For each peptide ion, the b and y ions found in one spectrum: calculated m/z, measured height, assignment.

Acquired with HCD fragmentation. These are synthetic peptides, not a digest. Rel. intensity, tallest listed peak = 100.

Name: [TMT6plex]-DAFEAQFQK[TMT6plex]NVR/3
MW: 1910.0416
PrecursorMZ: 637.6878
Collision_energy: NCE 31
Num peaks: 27
175.119 51 y(1)
274.187 10 y(2)
345.197 38 b(1)
373.248 3 y(4)++
388.230 10 y(3)
416.234 25 b(2)
437.277 8 y(5)++
510.811 16 y(6)++
563.303 36 b(3)
574.841 9 y(7)++
610.359 96 y(8)++
674.880 18 y(9)++
692.345 100 b(4)
745.488 8 y(4)
748.415 39 y(10)++
762.417 33 b(9)++
763.382 51 b(5)
783.933 92 y(11)++
819.438 61 b(10)++
868.972 93 b(11)++
873.547 11 y(5)
891.441 55 b(6)
1020.615 15 y(6)
1038.509 11 b(7)
1148.674 8 y(7)
1166.568 4 b(8)
1219.711 8 y(8)

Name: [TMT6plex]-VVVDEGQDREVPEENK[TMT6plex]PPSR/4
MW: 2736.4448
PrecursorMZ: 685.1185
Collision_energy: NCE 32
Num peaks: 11
528.804 29 y(7)++
556.307 14 y(12)+++
641.851 14 y(9)++
642.402 57 b(4)
656.343 43 y(15)+++
699.357 100 y(16)+++
761.406 29 b(16)+++
771.445 14 b(5)
803.745 14 y(19)+++
841.433 14 b(13)++
855.118 14 b(19)+++

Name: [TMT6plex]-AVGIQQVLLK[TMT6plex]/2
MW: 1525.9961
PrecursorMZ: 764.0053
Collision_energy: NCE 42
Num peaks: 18
301.207 100 b(1)
376.276 74 y(1)
400.276 48 b(2)
457.297 83 b(3)
489.360 43 y(2)
570.381 43 b(4)
602.444 37 y(3)
698.440 34 b(5)
701.512 17 y(4)
826.498 40 b(6)
829.571 8 y(5)
925.567 22 b(7)
957.629 9 y(6)
1038.651 13 b(8)
1070.714 1 y(7)
1127.735 7 y(8)
1151.735 3 b(9)
1226.803 4 y(9)

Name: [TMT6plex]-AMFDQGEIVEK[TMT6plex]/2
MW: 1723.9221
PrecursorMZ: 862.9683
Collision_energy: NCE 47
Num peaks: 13
301.207 100 b(1)
376.276 27 y(1)
432.248 46 b(2)
505.318 15 y(2)
579.316 11 b(3)
604.387 7 y(3)
694.343 37 b(4)
717.471 3 y(4)
822.402 7 b(5)
846.513 1 y(5)
879.423 9 b(6)
903.535 2 y(6)
1008.466 9 b(7)

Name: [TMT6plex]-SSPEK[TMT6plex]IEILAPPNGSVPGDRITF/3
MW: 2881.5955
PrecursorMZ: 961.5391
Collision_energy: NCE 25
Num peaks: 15
536.319 4 y(4)
550.839 2 b(6)++
615.361 9 b(7)++
671.903 11 b(8)++
678.849 48 y(13)++
728.445 26 b(9)++
763.963 100 b(10)++
805.420 7 y(7)
812.490 4 b(11)++
1039.599 7 b(16)++
1174.149 2 b(19)++
1259.638 4 y(12)
1356.691 26 y(13)
1427.728 4 y(14)
1526.919 9 b(10)

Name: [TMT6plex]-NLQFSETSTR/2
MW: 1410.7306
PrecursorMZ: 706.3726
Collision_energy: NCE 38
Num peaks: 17
175.119 94 y(1)
276.167 8 y(2)
297.148 5 y(5)++
344.213 100 b(1)
363.199 11 y(3)
457.297 51 b(2)
464.246 56 y(4)
585.356 83 b(3)
593.289 6 y(5)
680.321 26 y(6)
732.424 38 b(4)
819.456 32 b(5)
827.389 36 y(7)
948.499 45 b(6)
955.448 26 y(8)
1049.547 16 b(7)
1068.532 23 y(9)